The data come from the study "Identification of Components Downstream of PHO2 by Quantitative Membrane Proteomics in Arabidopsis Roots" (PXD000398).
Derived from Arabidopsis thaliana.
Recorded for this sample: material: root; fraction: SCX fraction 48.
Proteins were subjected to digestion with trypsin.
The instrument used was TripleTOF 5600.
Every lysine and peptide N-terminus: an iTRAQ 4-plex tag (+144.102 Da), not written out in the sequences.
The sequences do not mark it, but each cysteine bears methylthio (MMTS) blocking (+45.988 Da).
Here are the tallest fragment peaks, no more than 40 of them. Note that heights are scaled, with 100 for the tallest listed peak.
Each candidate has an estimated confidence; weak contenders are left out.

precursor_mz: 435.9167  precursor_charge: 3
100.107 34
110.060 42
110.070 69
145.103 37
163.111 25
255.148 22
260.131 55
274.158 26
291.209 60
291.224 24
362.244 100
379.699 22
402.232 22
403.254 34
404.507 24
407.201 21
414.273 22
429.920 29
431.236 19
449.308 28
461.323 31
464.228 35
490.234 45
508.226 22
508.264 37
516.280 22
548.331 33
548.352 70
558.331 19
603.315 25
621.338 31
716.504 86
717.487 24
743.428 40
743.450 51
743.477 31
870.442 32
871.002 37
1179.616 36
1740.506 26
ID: DFTIHSVAK
Posterior probability: 0.99
Alternatives: n/a
PTMs: only the fixed ones; Monoisotopic mass: 1304.7332 Da; Precursor mass error: -3.8 ppm; Intensity explained: 41%; Bond coverage: 7 of 8; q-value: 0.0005; Order taken from the database: T3-I4
Assigned peaks:
y1	291.209
y2	362.244
y3	461.323
y4	548.352
b1	260.131
b2	407.201
b4	621.338
b5++	379.699
b8++	508.264
b3-H2O	490.234
b4-H2O	603.315
precursor-H2O+++	429.920
imm(H)	110.070